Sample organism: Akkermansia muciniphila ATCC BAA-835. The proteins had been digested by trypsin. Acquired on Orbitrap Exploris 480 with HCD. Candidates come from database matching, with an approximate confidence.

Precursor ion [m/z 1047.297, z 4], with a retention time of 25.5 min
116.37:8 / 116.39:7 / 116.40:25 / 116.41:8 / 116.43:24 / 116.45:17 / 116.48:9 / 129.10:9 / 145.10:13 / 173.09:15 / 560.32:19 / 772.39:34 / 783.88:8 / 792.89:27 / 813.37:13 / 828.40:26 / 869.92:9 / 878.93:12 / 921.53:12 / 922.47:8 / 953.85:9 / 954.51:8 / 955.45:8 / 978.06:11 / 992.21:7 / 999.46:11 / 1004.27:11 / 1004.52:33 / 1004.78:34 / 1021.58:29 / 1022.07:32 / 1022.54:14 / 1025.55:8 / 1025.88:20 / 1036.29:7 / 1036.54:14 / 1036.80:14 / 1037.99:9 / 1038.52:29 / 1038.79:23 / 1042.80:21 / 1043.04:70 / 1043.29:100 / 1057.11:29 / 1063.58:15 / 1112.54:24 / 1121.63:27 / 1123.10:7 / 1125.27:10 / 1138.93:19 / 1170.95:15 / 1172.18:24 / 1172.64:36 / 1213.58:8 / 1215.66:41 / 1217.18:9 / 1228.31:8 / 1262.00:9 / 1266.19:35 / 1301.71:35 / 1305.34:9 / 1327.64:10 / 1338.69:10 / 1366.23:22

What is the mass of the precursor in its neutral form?
It comes to 4185.159 Da, via (m/z − 1.00728) × 4.

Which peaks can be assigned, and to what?
- y5+, 560.32
- y7+, 772.39
- y16++, 921.53
- y17++, 978.06
- y18++, 1021.58
- y19++, 1057.11
- y20++, 1121.63
- y22++, 1215.66
- y23++, 1266.19
- y24++, 1301.71
- y25++, 1366.23
- y26+++, 953.85
- y28+++, 1025.55
- y30+++, 1125.27
- y31+++, 1170.95
- y33+++, 1228.31
- y34+++, 1262.00
- y36+++, 1338.69
- y36++++, 1004.27
- b2+, 173.09
- b8+, 813.37
- b9+, 999.46
- b10+, 1112.54
- b11+, 1213.58
- b12+, 1327.64
- b14++, 792.89
- b15++, 828.40
- b16++, 878.93
- b31+++, 1138.93
- b14-H2O++, 783.88
- b16-H2O++, 869.92
- a2+, 145.10
- parent-H2O++++, 1042.80
- parent-NH3++++, 1043.04
- y36++++ 13C, 1004.52
- y36++++ 13C2, 1004.78
- y28+++ 13C, 1025.88
- parent-NH3++++ 13C, 1043.29

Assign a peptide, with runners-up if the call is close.
- TATETTAHWITNKEATSTEASINIARPYVKKPDTVANR | 0.99